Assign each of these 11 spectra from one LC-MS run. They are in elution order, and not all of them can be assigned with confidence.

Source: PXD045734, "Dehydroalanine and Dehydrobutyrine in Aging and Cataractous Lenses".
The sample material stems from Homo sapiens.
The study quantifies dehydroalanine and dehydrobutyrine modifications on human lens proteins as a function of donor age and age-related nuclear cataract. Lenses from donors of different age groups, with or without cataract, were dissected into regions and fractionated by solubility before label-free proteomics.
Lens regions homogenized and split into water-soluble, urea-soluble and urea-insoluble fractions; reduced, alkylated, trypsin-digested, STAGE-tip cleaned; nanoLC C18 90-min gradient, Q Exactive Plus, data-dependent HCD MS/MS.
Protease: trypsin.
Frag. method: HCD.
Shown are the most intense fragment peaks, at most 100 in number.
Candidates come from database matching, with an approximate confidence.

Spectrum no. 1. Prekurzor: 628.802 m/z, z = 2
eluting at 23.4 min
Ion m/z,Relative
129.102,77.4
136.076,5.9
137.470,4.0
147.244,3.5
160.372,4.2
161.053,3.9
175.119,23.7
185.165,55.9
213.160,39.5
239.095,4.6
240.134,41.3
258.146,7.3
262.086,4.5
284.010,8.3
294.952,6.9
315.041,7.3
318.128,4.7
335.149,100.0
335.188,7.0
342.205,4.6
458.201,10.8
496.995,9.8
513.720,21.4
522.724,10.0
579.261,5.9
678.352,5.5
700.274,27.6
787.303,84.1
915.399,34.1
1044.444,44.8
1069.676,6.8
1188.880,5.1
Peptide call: VLEKSSYDC(cam)R
Match confidence: confident
Other candidates: none in contention
Bond coverage: 7 of 9 | Source protein: Filensin (BFSP1, Q12934) | Organism: Homo sapiens | Precursor neutral mass: 1255.589 Da
Assignments:
335.149: y2
787.303: y6
185.165: a2
1044.444: y8
240.134: int. EK-H2O
213.160: b2
915.399: y7
700.274: y5
175.119: y1
513.720: y8-H2O²⁺
458.201: y7²⁺
522.724: y8²⁺
258.146: int. EK
136.076: immonium Y
579.261: y9²⁺
318.128: y2-NH3
342.205: b3

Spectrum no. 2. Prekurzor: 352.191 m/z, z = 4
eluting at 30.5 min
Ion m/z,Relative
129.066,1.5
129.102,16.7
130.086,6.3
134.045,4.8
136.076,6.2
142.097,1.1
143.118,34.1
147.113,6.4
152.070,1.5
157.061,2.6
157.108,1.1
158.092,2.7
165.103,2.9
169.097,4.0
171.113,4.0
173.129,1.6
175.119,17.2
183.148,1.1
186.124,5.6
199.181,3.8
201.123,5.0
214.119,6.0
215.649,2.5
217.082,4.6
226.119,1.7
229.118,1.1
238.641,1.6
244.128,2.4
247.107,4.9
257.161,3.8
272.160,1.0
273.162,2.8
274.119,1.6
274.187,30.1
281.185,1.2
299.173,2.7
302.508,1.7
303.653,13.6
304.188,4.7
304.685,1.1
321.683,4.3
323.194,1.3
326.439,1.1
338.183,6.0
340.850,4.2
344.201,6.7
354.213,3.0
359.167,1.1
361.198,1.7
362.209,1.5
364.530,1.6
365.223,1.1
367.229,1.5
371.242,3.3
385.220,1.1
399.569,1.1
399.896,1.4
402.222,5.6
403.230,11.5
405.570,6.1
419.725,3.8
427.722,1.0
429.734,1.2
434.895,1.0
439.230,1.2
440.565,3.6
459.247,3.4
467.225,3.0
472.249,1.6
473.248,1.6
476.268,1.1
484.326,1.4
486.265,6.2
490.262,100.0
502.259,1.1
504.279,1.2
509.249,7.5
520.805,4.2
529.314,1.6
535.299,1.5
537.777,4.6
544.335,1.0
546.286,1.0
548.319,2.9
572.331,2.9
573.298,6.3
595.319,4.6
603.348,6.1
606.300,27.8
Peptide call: no peptide assigned
Precursor neutral mass: 1404.735 Da

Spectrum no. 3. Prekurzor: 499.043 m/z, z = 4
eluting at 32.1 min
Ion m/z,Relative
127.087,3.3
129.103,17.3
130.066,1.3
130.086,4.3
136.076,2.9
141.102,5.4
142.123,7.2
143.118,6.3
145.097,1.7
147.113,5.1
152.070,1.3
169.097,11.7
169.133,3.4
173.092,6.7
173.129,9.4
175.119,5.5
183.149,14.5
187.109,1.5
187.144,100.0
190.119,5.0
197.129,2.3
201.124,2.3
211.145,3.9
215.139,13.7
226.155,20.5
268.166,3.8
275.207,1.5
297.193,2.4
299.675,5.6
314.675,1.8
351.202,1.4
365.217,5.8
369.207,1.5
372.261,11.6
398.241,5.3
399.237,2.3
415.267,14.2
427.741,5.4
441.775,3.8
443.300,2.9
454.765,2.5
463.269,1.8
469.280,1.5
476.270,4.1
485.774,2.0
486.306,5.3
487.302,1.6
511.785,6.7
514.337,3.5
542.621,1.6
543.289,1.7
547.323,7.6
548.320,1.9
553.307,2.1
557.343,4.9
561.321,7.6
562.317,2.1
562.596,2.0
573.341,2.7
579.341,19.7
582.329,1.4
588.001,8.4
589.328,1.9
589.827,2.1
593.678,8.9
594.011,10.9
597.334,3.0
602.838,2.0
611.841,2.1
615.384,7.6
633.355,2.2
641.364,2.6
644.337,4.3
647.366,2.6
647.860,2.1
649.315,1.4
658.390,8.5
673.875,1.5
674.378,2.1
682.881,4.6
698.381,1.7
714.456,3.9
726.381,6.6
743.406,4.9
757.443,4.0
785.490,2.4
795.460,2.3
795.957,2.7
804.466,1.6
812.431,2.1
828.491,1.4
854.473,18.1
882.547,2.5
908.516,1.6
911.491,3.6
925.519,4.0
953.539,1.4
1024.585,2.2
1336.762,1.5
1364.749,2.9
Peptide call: none found
Precursor neutral mass: 1992.143 Da

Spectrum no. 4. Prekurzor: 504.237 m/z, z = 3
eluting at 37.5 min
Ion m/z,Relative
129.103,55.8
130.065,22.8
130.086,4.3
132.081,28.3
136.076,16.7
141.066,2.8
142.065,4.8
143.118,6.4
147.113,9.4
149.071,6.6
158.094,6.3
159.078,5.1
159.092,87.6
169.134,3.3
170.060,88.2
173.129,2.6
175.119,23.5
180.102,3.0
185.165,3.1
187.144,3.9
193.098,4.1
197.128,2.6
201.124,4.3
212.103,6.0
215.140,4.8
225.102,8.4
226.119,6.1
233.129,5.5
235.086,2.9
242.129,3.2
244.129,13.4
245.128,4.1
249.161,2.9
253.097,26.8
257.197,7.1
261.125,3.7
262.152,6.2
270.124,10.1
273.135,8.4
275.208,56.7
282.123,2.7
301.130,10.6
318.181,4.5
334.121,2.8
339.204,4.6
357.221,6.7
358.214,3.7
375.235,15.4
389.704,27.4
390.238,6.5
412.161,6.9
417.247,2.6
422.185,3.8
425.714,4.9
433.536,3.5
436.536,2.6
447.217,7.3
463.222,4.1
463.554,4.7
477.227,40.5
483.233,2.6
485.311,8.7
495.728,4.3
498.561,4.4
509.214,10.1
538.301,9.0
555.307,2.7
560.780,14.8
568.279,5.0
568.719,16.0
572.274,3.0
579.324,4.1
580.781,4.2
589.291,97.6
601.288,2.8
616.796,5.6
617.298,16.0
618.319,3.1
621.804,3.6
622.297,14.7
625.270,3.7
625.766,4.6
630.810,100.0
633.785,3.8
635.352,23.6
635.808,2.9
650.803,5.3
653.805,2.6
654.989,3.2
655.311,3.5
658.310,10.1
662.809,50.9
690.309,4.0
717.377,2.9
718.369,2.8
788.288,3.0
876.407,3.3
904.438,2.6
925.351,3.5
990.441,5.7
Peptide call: WM(ox)GLNDRLSSC(cam)R
Match confidence: confident
Other candidates: none in contention
Bond coverage: 9 of 11 | Source protein: Gamma-crystallin S (CRYGS, P22914) | Organism: Homo sapiens | Precursor neutral mass: 1509.689 Da
Assignments:
630.810: y11-CH4SO²⁺
589.291: y10²⁺
159.092: immonium W
662.809: y11²⁺
389.704: y6²⁺
175.119: y1
560.780: y9²⁺
622.297: y5
270.124: b2-CH4SO
509.214: y4
447.217: y7²⁺
158.094: y1-NH3
990.441: y8-NH3
498.561: prec-NH3³⁺
495.728: y8-NH3²⁺
580.781: y10-NH3²⁺
422.185: y3
876.407: y7-NH3
334.121: b2
653.805: y11-H2O²⁺

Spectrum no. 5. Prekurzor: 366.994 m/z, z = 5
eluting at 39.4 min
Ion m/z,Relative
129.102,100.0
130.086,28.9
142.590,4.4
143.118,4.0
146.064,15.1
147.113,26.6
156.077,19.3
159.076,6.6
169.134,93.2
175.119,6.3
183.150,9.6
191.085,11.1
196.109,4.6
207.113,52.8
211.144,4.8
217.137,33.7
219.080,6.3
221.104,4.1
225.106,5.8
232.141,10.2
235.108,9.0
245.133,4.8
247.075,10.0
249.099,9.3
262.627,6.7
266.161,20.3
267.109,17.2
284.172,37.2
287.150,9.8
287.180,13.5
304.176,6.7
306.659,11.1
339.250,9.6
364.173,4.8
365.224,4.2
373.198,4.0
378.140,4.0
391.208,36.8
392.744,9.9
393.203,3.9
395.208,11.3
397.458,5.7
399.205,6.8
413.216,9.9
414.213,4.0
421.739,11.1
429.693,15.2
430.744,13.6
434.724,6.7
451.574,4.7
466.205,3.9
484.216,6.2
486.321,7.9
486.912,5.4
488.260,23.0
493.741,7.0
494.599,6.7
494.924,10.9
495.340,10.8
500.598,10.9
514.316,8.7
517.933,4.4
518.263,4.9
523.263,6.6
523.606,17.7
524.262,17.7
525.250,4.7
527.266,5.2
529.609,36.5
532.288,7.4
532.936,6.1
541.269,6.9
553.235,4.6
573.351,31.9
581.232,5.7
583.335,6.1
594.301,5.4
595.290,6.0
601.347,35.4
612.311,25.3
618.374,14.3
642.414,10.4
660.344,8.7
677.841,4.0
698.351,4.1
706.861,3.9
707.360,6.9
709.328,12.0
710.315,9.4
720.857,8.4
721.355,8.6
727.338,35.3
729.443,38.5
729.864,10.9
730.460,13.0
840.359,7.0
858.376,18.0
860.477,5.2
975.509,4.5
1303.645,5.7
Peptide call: LMSFRPIKMDAQEHK
Match confidence: confident
Other candidates: none in contention
Bond coverage: 11 of 14 | Source protein: Beta-crystallin B1 (CRYBB1, P53674) | Organism: Homo sapiens | Precursor neutral mass: 1829.934 Da
Assignments:
129.102: y1-H2O
207.113: y3²⁺
284.172: y2
391.208: int. SFR
529.609: y13³⁺
727.338: y6
217.137: a2
130.086: y1-NH3
147.113: y1
612.311: y5
488.260: int. SFRP
266.161: y2-H2O
858.376: y7
429.693: y7²⁺
709.328: y6-H2O
395.208: y3-H2O
306.659: y5²⁺
500.598: y12³⁺
495.340: int. RPIK
413.216: y3
710.315: y6-NH3
514.316: int. FRPI
840.359: y7-H2O
493.741: y8²⁺
541.269: y4
262.627: y4-NH3²⁺
523.263: y4-H2O
595.290: y5-NH3
594.301: y5-H2O
364.173: y6²⁺
245.133: b2
451.574: y11³⁺
142.590: y2²⁺
373.198: int. SFR-H2O
466.205: int. AQEH

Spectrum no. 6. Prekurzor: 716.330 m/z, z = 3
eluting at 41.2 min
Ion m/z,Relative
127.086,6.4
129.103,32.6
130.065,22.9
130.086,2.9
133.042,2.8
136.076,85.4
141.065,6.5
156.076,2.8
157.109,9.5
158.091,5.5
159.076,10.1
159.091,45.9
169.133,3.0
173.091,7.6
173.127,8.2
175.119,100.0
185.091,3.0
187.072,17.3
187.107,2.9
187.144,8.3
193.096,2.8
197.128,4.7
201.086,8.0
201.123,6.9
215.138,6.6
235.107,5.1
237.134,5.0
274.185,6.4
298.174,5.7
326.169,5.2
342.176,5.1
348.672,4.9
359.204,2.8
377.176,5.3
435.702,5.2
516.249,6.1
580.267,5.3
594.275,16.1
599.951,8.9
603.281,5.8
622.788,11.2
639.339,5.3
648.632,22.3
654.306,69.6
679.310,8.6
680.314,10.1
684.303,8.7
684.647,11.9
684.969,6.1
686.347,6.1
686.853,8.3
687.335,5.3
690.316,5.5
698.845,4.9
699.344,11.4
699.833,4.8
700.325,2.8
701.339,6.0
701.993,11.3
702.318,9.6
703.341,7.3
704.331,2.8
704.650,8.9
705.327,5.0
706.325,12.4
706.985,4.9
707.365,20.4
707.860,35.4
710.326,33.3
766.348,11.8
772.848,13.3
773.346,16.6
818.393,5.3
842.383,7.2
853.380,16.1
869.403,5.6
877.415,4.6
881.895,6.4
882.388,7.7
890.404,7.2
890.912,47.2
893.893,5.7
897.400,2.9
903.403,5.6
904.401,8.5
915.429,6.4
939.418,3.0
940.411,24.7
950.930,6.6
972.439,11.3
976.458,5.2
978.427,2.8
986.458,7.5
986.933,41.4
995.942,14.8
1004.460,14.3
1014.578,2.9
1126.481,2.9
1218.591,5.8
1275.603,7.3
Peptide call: GEYPRWNTWSSSYRSDR
Match confidence: confident
Other candidates: none in contention
Bond coverage: 9 of 16 | Source protein: Beta-crystallin B1 (CRYBB1, P53674) | Organism: Homo sapiens | Precursor neutral mass: 2145.968 Da
Assignments:
175.119: y1
136.076: immonium Y
654.306: y15³⁺
890.912: y14-NH3²⁺
159.091: immonium W
986.933: b16²⁺
710.326: prec-H2O³⁺
940.411: y8-NH3
187.072: b2
773.346: y12²⁺ iso1
853.380: y7-NH3
1004.460: b8
772.848: y12²⁺
766.348: y6-NH3
972.439: y15-NH3²⁺
622.788: y10²⁺
159.076: a2
157.109: y1-H2O
599.951: y14³⁺
679.310: y5-NH3
986.458: b8-H2O
842.383: y13-NH3²⁺
516.249: y4-NH3
903.403: b7
158.091: y1-NH3
377.176: y3
435.702: y7²⁺
976.458: a8
348.672: y5²⁺
1126.481: y9-NH3
978.427: b16-NH3²⁺

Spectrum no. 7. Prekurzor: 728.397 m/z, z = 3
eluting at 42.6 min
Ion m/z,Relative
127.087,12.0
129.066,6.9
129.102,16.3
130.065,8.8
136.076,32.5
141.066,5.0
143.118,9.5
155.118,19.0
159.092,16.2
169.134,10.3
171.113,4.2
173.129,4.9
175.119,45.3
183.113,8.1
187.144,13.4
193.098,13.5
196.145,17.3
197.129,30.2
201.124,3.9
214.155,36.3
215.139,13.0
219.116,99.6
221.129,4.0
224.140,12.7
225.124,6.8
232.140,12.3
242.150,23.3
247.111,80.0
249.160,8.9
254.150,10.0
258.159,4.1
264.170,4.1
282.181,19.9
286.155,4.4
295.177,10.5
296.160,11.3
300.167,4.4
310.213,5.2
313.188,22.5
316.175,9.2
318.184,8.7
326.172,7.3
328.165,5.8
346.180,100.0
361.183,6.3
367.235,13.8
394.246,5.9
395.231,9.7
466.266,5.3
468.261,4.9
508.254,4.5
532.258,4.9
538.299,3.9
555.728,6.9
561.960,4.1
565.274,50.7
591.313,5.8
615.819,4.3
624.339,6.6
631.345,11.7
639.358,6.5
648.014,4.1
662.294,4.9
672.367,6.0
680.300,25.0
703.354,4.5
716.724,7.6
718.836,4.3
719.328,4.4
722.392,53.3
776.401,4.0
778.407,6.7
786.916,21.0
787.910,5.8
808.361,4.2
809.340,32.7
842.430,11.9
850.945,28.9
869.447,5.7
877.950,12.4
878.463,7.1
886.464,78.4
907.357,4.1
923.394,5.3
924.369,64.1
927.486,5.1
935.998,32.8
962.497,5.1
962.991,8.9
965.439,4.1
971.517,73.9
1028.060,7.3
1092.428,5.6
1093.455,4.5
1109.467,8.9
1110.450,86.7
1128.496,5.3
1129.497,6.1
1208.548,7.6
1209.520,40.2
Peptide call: QLAVAQQTLKNELDRYHR
Match confidence: confident
Other candidates: none in contention
Bond coverage: 10 of 17 | Source protein: Filensin (BFSP1, Q12934) | Organism: Homo sapiens | Precursor neutral mass: 2182.169 Da
Assignments:
886.464: y14²⁺
971.517: y16²⁺
722.392: prec-H2O³⁺
175.119: y1
214.155: a2
935.998: y15²⁺
136.076: immonium Y
850.945: y13²⁺
242.150: b2
313.188: b3
786.916: y12²⁺
224.140: b2-H2O
877.950: y14-NH3²⁺
842.430: y6-NH3
631.345: y4
296.160: b3-NH3
295.177: b3-H2O
395.231: b4-NH3
316.175: y4²⁺
1028.060: y17²⁺
225.124: b2-NH3
778.407: y12-NH3²⁺
624.339: y15³⁺
672.367: y10²⁺
394.246: b4-H2O
466.266: b5-NH3
615.819: y9²⁺
648.014: y16³⁺
Probably co-isolated: M(ox)VVWDEDGFQGR (2+), giving y2 232.140, b2 247.111, b3 346.180, b4 532.258, y7 808.361, y9 1109.467

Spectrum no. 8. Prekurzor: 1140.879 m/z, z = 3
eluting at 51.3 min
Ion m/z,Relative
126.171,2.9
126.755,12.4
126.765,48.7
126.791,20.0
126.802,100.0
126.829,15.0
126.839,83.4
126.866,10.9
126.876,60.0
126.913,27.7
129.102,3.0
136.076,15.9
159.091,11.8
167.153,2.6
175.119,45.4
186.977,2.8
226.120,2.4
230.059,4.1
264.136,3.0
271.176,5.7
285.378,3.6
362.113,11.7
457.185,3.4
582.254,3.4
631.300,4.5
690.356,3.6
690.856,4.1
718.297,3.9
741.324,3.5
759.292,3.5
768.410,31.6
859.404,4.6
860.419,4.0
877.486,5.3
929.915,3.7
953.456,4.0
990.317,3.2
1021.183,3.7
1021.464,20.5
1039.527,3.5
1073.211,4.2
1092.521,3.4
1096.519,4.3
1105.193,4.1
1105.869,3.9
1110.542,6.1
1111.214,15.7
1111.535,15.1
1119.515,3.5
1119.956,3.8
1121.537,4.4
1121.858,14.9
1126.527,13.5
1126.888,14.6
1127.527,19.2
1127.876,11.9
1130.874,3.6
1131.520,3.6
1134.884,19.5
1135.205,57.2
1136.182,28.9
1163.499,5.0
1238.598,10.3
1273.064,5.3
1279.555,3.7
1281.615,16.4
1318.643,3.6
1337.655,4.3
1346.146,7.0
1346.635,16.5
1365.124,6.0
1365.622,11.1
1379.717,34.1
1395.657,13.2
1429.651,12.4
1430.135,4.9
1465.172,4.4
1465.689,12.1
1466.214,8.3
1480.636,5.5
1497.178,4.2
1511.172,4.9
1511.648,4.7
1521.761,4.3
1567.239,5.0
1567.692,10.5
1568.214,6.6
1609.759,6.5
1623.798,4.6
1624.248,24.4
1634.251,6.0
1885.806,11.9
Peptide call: C(cam)NSIRVESGC(cam)WMLYERPNYQGQQYLLR
Match confidence: fairly confident
Other candidates: none in contention
Bond coverage: 11 of 26 | Source protein: Gamma-crystallin C (CRYGC, P07315) | Organism: Homo sapiens | Precursor neutral mass: 3419.615 Da
Assignments:
1135.205: prec-NH3³⁺
175.119: y1
1379.717: y11
768.410: y12²⁺
1021.464: b16²⁺
1134.884: prec-H2O³⁺
1281.615: y20²⁺
136.076: immonium Y
1395.657: y22²⁺
1885.806: b15
159.091: immonium W
362.113: b3
1365.622: b22²⁺ iso1
1346.146: y21²⁺
1365.124: b22²⁺
271.176: y2-NH3
1480.636: b12
877.486: y7
1163.499: b10
859.404: b7
631.300: b5
1465.172: y23-NH3²⁺
1521.761: y24-NH3²⁺
690.856: y11²⁺ iso1
690.356: y11²⁺
457.185: b4-H2O
582.254: b10²⁺

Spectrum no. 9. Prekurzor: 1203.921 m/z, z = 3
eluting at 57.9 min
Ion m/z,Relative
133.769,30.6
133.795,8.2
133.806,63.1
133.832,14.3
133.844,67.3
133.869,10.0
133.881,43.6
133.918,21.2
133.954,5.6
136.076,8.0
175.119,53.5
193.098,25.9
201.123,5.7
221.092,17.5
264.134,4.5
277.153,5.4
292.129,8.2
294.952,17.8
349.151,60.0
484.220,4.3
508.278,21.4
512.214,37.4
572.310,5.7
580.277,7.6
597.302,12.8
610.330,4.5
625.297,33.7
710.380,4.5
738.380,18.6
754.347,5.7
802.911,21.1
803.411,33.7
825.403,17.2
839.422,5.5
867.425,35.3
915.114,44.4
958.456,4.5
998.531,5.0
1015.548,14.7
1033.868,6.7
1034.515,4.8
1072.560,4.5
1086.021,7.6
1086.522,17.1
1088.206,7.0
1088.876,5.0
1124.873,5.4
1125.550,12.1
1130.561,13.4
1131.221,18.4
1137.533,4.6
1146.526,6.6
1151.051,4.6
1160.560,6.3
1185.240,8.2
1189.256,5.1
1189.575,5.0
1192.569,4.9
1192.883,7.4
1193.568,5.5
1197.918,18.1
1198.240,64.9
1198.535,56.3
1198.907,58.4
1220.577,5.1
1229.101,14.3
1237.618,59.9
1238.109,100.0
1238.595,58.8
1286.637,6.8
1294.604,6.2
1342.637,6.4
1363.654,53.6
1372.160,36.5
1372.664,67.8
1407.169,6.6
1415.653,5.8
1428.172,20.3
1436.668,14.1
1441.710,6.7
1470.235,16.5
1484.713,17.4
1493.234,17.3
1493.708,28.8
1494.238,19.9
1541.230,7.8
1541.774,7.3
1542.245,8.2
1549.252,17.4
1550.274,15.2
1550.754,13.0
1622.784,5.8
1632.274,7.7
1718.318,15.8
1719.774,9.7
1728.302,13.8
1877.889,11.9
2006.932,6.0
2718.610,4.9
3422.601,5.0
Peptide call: GYQYLLEPGDFRHWNEWGAFQPQMQSLRR
Match confidence: fairly confident
Other candidates: none in contention
Bond coverage: 12 of 28 | Source protein: Beta-crystallin B1 (CRYBB1, P53674) | Organism: Homo sapiens | Precursor neutral mass: 3608.741 Da
Assignments:
1238.109: y19²⁺ iso1
1372.664: y22²⁺ iso1
1198.240: prec-NH3³⁺
349.151: b3
1237.618: y19²⁺
1363.654: y22-NH3²⁺
175.119: y1
512.214: b4
1372.160: y22²⁺
867.425: b7
803.411: y13²⁺ iso1
625.297: b5
193.098: a2
508.278: y8²⁺
802.911: y13²⁺
1428.172: y23-NH3²⁺
738.380: b6
1197.918: prec-H2O³⁺
221.092: b2
1484.713: y24-NH3²⁺
1493.234: y24²⁺
1086.522: y17²⁺ iso1
1718.318: b28²⁺
1015.548: y8
1229.101: y19-NH3²⁺
1436.668: y23²⁺
597.302: a5
136.076: immonium Y
1086.021: y17²⁺
1622.784: y26-NH3²⁺
572.310: y9²⁺
998.531: y8-NH3
484.220: a4

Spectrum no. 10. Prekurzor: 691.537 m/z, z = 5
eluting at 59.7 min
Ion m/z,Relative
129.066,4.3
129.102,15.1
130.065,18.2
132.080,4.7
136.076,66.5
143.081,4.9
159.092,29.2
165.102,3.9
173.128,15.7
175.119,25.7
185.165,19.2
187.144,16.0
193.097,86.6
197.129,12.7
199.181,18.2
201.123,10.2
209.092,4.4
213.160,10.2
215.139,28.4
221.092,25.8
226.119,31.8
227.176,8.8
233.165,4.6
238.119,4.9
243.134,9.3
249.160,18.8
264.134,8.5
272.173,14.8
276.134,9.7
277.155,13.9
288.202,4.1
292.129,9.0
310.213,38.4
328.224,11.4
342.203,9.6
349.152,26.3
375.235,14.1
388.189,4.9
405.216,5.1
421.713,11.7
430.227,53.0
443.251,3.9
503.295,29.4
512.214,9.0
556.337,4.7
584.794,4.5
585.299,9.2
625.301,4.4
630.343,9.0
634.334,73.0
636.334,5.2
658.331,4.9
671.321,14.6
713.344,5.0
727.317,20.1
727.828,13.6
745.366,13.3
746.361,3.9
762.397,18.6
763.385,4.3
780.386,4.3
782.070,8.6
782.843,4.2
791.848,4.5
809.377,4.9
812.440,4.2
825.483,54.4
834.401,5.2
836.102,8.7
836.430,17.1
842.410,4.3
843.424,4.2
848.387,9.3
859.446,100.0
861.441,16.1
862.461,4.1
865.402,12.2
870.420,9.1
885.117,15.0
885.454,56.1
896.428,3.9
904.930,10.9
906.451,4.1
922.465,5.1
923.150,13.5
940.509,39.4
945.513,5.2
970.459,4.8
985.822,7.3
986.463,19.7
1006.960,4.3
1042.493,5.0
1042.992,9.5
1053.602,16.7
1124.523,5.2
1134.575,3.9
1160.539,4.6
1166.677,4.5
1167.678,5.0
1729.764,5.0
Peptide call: GYQYLLEPGDFRHWNEWGAFQPQMQSLR
Match confidence: fairly confident
Other candidates: none in contention
Bond coverage: 12 of 27 | Source protein: Beta-crystallin B1 (CRYBB1, P53674) | Organism: Homo sapiens | Precursor neutral mass: 3452.649 Da
Assignments:
859.446: y7
193.097: a2
634.334: y5
136.076: immonium Y
430.227: y7²⁺
226.119: int. QP
503.295: y4
159.092: immonium W
215.139: int. LE-CO
349.152: b3
221.092: b2
175.119: y1
249.160: int. YL-CO
762.397: y6
199.181: int. LL-CO
173.128: int. SL-CO
375.235: y3
277.155: int. YL
745.366: y6-NH3
421.713: y7-NH3²⁺
201.123: int. SL
276.134: int. FQ
243.134: int. LE
512.214: b4
292.129: int. YQ
227.176: int. LL
264.134: int. YQ-CO
405.216: int. QYL
1160.539: b19²⁺
625.301: b5
129.066: int. GA
288.202: y2
1134.575: y9

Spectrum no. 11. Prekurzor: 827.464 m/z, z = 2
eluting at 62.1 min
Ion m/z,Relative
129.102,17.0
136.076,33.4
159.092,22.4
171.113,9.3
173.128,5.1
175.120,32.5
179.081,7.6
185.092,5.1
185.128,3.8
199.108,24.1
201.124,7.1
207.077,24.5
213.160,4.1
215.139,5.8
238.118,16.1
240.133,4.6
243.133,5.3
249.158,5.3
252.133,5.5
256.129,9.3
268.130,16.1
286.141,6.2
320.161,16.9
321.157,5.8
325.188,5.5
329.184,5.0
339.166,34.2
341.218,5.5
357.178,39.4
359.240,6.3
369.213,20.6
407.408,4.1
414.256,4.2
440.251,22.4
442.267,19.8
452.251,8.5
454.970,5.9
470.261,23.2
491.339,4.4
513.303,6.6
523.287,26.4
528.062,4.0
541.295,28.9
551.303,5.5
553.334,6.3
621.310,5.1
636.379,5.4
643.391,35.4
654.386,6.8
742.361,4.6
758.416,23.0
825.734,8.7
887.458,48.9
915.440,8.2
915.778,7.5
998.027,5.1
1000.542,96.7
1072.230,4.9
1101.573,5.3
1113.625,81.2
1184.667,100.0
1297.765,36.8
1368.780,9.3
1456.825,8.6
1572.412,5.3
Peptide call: none found
Precursor neutral mass: 1652.913 Da